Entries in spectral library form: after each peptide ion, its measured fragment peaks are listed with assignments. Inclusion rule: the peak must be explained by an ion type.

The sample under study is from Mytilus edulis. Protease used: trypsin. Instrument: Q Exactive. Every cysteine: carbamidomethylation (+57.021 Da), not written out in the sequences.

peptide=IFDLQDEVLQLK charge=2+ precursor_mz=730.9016
peak 101.071 82 "imm. Q"
peak 102.055 70 "imm. E"
peak 120.080 999 "imm. F"
peak 129.102 251 "y1-H2O"
peak 130.086 74 "y1-NH3"
peak 147.113 295 "y1"
peak 201.122 224 "int(DL-CO)"
peak 229.118 91 "int(DL)"
peak 233.163 391 "a2"
peak 242.148 171 "int(LQ)"
peak 260.196 81 "y2"
peak 263.101 66 "int(FD)"
peak 344.143 75 "int(DEV)"
peak 371.226 77 "y3-NH3"
peak 376.186 374 "b3"
peak 388.255 77 "y3"
peak 501.338 159 "y4"
peak 844.471 209 "y7"
peak 955.507 83 "y8-NH3"
peak 1085.615 83 "y9"
peak 1200.638 297 "y10"
How sure: 99%